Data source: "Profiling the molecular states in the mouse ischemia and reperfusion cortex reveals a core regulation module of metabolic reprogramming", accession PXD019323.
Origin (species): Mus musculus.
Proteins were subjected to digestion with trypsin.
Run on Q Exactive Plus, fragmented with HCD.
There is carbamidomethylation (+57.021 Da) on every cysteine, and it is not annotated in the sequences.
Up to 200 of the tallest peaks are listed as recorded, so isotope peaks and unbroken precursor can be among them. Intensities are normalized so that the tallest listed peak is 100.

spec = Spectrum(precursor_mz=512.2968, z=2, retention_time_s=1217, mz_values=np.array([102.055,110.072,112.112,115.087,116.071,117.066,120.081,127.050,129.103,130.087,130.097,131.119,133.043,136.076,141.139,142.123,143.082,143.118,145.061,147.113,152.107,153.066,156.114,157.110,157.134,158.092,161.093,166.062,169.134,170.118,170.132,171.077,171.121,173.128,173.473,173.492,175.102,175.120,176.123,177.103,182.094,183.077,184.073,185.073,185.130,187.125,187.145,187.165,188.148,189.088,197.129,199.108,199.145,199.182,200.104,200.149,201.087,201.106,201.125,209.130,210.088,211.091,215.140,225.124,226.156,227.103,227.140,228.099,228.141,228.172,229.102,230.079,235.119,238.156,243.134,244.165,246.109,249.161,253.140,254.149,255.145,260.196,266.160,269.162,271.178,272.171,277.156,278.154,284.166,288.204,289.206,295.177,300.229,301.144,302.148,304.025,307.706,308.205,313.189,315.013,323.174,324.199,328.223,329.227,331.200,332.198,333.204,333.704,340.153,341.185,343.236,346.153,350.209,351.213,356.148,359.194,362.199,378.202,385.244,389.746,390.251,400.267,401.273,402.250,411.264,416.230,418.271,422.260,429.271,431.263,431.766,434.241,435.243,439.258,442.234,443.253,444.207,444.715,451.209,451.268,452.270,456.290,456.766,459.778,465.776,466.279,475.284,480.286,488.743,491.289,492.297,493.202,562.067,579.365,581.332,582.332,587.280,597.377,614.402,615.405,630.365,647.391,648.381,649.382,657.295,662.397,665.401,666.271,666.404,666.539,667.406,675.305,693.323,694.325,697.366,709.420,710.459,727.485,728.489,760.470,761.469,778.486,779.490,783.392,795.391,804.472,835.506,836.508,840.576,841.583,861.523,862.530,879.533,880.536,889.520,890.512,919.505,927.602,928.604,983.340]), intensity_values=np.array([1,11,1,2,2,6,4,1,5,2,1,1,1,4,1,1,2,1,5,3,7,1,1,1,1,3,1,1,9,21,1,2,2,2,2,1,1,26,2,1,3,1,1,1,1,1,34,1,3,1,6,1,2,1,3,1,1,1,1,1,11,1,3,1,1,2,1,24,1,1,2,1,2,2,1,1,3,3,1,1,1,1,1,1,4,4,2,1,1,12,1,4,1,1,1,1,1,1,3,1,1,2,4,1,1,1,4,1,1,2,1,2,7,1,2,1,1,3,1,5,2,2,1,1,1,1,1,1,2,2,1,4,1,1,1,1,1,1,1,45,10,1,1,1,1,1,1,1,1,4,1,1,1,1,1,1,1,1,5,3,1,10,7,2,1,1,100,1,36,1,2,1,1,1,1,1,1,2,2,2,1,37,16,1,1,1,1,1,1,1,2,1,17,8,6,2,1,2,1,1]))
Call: GSTIK[+86.0368]YLR [0.90]
PTMs: hydroxyisobutyrylation on K5
Elemental formula: C46H78N12O14
Calculated monoisotopic mass: 1022.5760 Da
Precursor error: +2.9 ppm
Matched intensity: 67%
Backbone bonds with an ion: 6 of 7
Precursor neutral mass: 1022.579 Da
Stretches of unproven order: G1-S2
Assignments: y1 175.120, y2 288.204, y3 451.268, y4 665.401, y4^2+ 333.204, y5 778.486, y5^2+ 389.746, y6 879.533, b2 145.061, b3 246.109, b4 359.194, y1-18 157.110, y1-17 158.092, y2-17 271.178, y3-17 434.241, y4-18 647.391, y6-18 861.523, y6-18^2+ 431.263, b2-18 127.050, b3-18 228.099, b4-18 341.185, a2 117.066, a4 331.200, int(ST-28) 161.093, int(ST-18) 171.077, int(TI-28) 187.145, int(ST) 189.088, int(TI-18) 197.129, int(TI) 215.140, int(YL-28) 249.161, int(YL) 277.156, int(IK[+86.0368]-28) 300.229, int(IK[+86.0368]) 328.223, int(K[+86.0368]Y-28) 350.209, int(K[+86.0368]Y) 378.202, int(TIK[+86.0368]-18) 411.264, int(TIK[+86.0368]) 429.271, int(IK[+86.0368]Y) 491.289, Imm-Y 136.076, y1 M+1 176.123, int(TI-28) M+1 188.148, b3-18 M+1 229.102, y2 M+1 289.206, int(IK[+86.0368]) M+1 329.227, y4^2+ M+1 333.704, int(K[+86.0368]Y-28) M+1 351.213, y5^2+ M+1 390.251, y6-18^2+ M+1 431.766, y3-17 M+1 435.243, y3 M+1 452.270, int(IK[+86.0368]Y) M+1 492.297, y4 M+1 666.404, y4 M+2 667.406, y5 M+1 779.490, y6-18 M+1 862.530, y6 M+1 880.536